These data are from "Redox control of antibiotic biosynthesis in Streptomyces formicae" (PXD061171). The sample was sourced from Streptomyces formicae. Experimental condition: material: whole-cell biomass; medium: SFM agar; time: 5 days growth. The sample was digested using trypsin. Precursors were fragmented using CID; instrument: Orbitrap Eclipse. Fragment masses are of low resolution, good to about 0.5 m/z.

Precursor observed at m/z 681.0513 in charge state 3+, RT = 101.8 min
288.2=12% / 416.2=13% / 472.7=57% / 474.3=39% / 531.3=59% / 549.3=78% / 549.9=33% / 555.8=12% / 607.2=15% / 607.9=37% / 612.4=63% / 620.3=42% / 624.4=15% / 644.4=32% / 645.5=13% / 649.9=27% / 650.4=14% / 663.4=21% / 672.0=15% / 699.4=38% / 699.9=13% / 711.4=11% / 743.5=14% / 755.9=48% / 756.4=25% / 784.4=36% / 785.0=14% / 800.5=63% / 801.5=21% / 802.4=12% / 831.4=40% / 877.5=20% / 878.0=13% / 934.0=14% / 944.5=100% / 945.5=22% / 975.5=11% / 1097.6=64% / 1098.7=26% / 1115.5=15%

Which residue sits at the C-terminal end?
Arginine, i.e. R.

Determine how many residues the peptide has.
Number of residues: 16.

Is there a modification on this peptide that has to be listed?
Yes, this peptide carries a TMTpro tag on the N-terminus.

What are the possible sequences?
[+304.2071]-EDAPNLPSLGVIGWLR 0.99

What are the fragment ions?
y2 at 288.2; b5^2 at 416.2; y3 at 474.3; y4 at 531.3; b2 or y10^2 at 549.3; b8-18^2 at 555.8; b9-18^2 at 612.4; b3 at 620.3; y5 at 644.4; y5 isotope at 645.5; b10^2 at 649.9; y12^2 at 663.4; b11^2 or b4-18 at 699.4; y13^2 at 711.4; y6 at 743.5; b12^2 at 755.9; b13^2 at 784.4; y7 at 800.5; y7 isotope at 801.5; b5 at 831.4; b14^2 at 877.5; b15^2 at 934.0; b6 at 944.5; b6 isotope at 945.5; y10 at 1097.6; y10 isotope at 1098.7

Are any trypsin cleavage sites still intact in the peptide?
Missed sites: 0.

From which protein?
Ccs1/ResB-related putative cytochrome C-type biogenesis protein (KY5_4591, A0A291QD43), residues 29 to 44.

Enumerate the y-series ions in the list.
y2, y3, y4, y5, y6, y7, y10, y12 and y13.